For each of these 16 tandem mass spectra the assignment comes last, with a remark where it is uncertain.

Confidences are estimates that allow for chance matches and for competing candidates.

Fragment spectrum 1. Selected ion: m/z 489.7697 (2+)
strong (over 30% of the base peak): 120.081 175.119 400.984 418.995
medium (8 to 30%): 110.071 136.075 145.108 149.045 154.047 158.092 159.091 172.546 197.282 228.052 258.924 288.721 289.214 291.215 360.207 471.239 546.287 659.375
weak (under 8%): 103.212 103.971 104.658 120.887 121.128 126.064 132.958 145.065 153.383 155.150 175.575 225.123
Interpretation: no confident match

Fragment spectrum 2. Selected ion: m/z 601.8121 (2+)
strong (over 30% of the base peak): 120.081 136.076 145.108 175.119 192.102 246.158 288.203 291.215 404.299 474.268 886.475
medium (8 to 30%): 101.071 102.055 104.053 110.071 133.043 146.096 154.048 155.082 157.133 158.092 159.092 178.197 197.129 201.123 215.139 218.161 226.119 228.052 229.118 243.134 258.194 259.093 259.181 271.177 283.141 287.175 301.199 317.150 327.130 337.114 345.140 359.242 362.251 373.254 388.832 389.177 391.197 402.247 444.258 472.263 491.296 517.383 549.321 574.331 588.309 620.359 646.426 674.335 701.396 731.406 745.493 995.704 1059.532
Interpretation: no reliable match

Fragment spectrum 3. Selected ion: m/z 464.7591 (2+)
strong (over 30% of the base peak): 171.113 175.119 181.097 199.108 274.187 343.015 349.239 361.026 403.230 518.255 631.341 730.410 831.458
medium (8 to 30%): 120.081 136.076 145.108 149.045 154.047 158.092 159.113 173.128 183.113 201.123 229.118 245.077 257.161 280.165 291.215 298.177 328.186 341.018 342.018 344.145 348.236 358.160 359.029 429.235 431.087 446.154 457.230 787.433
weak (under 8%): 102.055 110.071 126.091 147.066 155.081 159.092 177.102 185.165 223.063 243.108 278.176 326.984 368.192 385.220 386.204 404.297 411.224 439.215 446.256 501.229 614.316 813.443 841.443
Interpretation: no reliable match

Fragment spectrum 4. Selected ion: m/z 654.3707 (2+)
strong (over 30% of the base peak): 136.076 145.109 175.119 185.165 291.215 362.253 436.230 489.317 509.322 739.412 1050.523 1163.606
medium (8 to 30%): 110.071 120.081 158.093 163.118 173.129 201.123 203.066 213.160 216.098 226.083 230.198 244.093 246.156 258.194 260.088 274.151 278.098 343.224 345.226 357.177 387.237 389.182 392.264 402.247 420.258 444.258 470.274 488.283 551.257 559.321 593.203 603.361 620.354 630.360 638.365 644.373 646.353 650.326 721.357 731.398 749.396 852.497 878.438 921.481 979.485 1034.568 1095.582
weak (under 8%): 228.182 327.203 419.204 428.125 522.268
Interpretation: unknown

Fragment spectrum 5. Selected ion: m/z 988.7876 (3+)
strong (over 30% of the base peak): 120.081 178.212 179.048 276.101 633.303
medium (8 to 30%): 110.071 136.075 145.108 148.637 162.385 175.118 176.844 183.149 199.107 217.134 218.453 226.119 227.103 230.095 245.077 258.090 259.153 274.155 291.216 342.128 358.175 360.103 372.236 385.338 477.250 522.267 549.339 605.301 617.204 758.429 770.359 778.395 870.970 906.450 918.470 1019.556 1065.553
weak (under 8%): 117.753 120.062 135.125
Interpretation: unknown

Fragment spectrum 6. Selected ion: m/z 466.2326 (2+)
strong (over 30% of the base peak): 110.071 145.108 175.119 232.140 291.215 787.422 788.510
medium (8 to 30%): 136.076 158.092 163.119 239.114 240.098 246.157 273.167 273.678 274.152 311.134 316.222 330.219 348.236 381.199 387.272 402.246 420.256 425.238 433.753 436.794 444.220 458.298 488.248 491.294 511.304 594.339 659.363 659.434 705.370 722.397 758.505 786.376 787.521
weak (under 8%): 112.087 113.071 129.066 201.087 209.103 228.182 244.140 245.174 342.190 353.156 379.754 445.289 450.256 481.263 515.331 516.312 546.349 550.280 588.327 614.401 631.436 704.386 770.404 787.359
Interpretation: (itraq4)-EVDPDGR (30%)
Interpreted peaks: imm R-NH3 (112.087), tag ion (145.108), y1-NH3 (158.092), y1 (175.119), y2 (232.140), a1 (246.157), b1 (274.152), y4 (444.220), b3 (488.248)

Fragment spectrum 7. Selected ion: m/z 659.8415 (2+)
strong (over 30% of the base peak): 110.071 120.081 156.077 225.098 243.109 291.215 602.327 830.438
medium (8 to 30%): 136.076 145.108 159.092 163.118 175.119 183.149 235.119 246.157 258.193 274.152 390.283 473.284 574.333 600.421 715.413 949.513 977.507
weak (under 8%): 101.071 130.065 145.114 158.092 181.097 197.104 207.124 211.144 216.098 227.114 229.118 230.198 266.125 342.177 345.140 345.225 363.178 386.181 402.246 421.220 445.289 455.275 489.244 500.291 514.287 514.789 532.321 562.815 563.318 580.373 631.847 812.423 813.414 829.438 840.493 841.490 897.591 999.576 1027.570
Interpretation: unknown

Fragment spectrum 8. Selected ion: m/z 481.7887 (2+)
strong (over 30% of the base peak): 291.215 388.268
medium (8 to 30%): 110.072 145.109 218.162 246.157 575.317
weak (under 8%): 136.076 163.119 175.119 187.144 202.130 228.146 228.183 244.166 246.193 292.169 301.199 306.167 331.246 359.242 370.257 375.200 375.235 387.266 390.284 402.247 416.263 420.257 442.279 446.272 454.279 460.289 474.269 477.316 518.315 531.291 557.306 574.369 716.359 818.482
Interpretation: (itraq4)-TLSLTQR (40%)
Interpreted peaks: tag ion (145.109), y1 (175.119), a1 (218.162), b1 (246.157), a2 (331.246), b2 (359.242), b3 (446.272)

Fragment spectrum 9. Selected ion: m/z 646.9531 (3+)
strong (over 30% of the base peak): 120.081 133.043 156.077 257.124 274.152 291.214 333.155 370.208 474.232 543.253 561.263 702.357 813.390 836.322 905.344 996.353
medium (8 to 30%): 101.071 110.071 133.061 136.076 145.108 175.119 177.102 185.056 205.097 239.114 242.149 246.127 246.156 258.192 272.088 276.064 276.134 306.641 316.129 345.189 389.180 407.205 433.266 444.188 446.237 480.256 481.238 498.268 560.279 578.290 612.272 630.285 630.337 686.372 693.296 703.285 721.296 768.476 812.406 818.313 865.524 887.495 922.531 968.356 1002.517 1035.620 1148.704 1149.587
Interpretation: unassigned

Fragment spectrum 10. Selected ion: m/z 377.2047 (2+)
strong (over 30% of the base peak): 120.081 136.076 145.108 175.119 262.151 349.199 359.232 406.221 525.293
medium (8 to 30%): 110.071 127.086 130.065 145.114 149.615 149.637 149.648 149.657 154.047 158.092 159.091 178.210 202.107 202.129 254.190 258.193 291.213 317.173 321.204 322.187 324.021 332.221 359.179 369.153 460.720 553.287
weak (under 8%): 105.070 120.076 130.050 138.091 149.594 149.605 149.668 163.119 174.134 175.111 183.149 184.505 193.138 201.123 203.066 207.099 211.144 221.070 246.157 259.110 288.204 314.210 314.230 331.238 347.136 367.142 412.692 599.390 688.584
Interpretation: unknown

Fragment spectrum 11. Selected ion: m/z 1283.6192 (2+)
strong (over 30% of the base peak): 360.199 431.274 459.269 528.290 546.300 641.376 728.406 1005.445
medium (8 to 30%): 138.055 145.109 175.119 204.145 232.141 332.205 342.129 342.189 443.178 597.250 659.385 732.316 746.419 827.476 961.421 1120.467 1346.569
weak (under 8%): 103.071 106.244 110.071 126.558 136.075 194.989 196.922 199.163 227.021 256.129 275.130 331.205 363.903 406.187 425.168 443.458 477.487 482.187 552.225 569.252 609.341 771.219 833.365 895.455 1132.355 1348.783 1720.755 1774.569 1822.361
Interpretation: unidentified

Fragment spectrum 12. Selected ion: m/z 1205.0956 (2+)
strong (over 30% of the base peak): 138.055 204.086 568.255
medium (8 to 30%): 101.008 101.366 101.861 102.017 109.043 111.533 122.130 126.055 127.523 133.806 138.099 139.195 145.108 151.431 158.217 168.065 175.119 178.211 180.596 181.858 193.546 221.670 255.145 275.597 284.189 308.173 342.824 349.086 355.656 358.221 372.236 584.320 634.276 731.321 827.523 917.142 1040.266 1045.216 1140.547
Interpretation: no peptide assigned

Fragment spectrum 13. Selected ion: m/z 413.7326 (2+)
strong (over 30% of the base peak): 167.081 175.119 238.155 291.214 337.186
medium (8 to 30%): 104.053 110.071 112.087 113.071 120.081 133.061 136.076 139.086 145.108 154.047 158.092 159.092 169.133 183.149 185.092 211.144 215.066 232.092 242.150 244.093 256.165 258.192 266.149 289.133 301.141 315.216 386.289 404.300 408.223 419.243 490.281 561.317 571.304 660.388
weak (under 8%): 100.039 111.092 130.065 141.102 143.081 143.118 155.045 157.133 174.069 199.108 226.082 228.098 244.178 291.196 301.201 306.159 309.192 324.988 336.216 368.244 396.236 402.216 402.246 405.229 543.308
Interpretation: unknown

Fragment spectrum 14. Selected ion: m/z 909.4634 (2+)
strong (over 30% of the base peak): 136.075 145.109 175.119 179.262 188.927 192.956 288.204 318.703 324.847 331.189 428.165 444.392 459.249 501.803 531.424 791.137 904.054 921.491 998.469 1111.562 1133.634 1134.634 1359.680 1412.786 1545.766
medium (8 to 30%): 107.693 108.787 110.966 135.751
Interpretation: (itraq4)-WQFTLPMMSTLYR (85%)
Organism: Mus musculus
Order not fixed by the main ion series: F3-T4, L5-Y12
Interpreted peaks: imm Y (136.075), tag ion (145.109), y1 (175.119), b1 (331.189), b2 (459.249), y9 (1111.562), y11 (1359.680)

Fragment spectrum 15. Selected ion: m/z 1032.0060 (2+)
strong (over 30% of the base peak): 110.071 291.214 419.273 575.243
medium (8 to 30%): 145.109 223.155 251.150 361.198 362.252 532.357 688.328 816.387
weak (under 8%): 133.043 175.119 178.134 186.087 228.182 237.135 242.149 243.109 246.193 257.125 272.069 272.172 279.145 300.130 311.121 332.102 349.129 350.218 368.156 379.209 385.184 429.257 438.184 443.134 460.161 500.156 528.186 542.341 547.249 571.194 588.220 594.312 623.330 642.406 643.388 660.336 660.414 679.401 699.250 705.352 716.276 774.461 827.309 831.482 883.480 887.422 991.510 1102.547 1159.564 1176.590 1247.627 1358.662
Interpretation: no confident match

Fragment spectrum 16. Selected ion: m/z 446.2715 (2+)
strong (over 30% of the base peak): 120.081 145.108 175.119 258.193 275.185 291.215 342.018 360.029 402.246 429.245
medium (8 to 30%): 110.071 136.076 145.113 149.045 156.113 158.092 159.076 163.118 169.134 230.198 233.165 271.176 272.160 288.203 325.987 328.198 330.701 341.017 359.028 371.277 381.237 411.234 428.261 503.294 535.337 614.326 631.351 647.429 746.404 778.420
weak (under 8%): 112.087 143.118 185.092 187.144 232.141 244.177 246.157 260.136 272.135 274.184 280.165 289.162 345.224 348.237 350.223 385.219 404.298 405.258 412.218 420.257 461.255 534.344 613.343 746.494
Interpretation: unidentified

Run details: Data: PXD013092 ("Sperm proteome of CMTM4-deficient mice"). The sample is from Mus musculus. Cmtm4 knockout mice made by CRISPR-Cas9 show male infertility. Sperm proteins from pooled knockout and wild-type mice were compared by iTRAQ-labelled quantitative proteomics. Experimental condition: material: sperm; itraq mix: Cmtm4 knockout and wild type. The enzyme used for digestion was trypsin. MS/MS acquired on Q Exactive.